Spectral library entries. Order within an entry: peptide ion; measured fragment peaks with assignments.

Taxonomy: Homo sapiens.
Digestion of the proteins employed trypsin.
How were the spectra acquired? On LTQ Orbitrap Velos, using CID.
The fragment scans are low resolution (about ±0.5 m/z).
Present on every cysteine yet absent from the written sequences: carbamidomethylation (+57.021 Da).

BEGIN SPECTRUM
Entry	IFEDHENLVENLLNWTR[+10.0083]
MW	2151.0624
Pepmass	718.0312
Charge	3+
#peak_mz, Relative, annotation
472.2, 310, y3
486.0, 129, 
535.8, 140, 
569.2, 125, 
586.2, 999, y4
587.3, 223, y4 isotope
614.0, 177, b10^2+
656.5, 132, 
662.5, 150, 
670.7, 323, b11^2+
671.5, 301, 
674.6, 116, 
682.4, 279, y11-H2O^2+ or y5-NH3
683.2, 185, 
687.5, 136, 
727.5, 334, b12^2+
776.5, 118, 
783.9, 135, b13^2+
784.5, 123, 
789.2, 145, 
812.4, 165, y6
814.9, 134, 
830.4, 156, 
840.7, 276, 
841.3, 117, 
865.5, 113, 
885.3, 243, b7
892.5, 333, 
926.4, 313, y7
927.6, 126, 
934.2, 176, b15^2+
938.6, 112, 
984.2, 290, 
985.1, 276, 
998.4, 299, b8
999.4, 210, b8 isotope
1038.4, 127, 
1055.5, 237, y8
1097.4, 160, b9
1098.4, 228, 
END SPECTRUM
P(correct): 0.99

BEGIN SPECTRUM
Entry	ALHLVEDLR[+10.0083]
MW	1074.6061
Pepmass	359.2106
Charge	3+
#peak_mz, Relative, annotation
185.1, 159, y1 or b2
245.2, 47, 
253.8, 999, 
254.8, 41, 
267.8, 112, b5^2+
269.0, 55, 
270.1, 43, 
271.1, 71, 
271.9, 45, 
295.8, 40, 
297.2, 54, 
298.2, 332, y2
309.3, 134, 
311.5, 43, 
312.2, 65, 
313.2, 57, 
318.4, 175, 
322.3, 123, b3
323.2, 43, 
332.4, 228, b6^2+
376.2, 108, 
389.6, 65, 
393.4, 86, 
412.3, 72, 
413.3, 524, y3
414.2, 73, y3 isotope
421.3, 68, 
435.3, 118, b4
437.4, 72, 
446.2, 168, y7^2+ or b8^2+
447.0, 59, 
493.8, 109, y8-H2O^2+
502.8, 155, y8^2+
524.2, 141, 
534.2, 234, b5
535.2, 83, b5 isotope
541.0, 46, 
542.2, 362, y4
543.2, 77, y4 isotope
546.3, 56, 
END SPECTRUM
P(correct): 0.99

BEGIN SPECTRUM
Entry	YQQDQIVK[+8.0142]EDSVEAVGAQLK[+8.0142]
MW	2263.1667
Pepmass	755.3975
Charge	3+
#peak_mz, Relative, annotation
460.3, 310, 
524.3, 717, y5
623.4, 547, y6
638.4, 269, 
639.3, 419, 
653.5, 388, 
672.0, 320, b11^2+
694.5, 867, y7
695.4, 306, 
696.4, 267, 
712.4, 310, 
714.4, 285, 
719.6, 609, 
720.5, 999, 
721.4, 337, 
724.7, 395, 
778.0, 265, 
799.5, 776, 
800.4, 279, 
821.6, 299, b14^2+
822.4, 254, 
823.4, 940, y8
824.5, 390, y8 isotope
851.8, 254, 
856.6, 399, 
870.7, 259, b15^2+
871.5, 344, 
875.4, 322, b7
876.4, 280, 
890.6, 270, b16-H2O^2+
899.7, 531, b16^2+
900.5, 390, 
905.5, 284, y9-NH3
922.7, 271, y9
932.5, 273, 
987.2, 706, y18^2+
992.9, 586, 
1051.3, 634, y19^2+
1055.7, 460, b19^2+
1091.3, 338, 
END SPECTRUM
P(correct): 0.99